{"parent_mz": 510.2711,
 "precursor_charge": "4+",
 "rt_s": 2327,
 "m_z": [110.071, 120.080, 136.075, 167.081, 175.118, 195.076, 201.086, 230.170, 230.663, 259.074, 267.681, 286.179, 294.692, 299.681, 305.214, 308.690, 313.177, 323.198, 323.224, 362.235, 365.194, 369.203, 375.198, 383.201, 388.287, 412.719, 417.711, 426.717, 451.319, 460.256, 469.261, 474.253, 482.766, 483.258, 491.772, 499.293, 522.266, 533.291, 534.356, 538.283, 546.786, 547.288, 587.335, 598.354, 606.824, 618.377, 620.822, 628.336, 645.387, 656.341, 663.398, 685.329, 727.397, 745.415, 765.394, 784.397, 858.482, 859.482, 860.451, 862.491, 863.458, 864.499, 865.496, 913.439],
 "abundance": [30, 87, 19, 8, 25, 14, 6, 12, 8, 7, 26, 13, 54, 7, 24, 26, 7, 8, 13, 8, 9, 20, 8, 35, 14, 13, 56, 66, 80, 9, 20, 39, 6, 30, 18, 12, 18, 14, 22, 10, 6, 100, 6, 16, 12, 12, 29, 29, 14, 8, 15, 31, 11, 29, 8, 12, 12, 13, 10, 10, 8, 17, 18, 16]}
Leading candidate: [TMTpro]-GHEHSIQFAEM[Oxidation]K[TMTpro] 99%
Molecular formula: C77[13C]14H142N20[15N]4O26S | Precursor mass error: -2.3 ppm | Source protein: Tenascin (TNC, P24821) | Neutral mass: 2037.055 Da | Residues the ladder does not order: none
Matched peaks: 110.071 -> imm(H); 120.080 -> imm(F); 201.086 -> int. AE; 267.681 -> y2-CH4SO++; 299.681 -> y2++; 305.214 -> intact tag; 362.235 -> b1; 365.194 -> b7+++; 383.201 -> b4++; 417.711 -> b5-H2O++; 426.717 -> b5++; 451.319 -> y1; 460.256 -> int. IQFA; 474.253 -> b6-H2O++; 483.258 -> b6++; 499.293 -> b2; 534.356 -> y2-CH4SO; 538.283 -> b7-H2O++; 547.288 -> b7++; 598.354 -> y2; 620.822 -> b8++; 628.336 -> b3; 656.341 -> b9++; 663.398 -> y3-CH4SO; 727.397 -> y3; 765.394 -> b4

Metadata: The sample derives from Homo sapiens. Digestion of the proteins employed trypsin. MS instrument: Orbitrap Exploris 480 | fragmentation: HCD.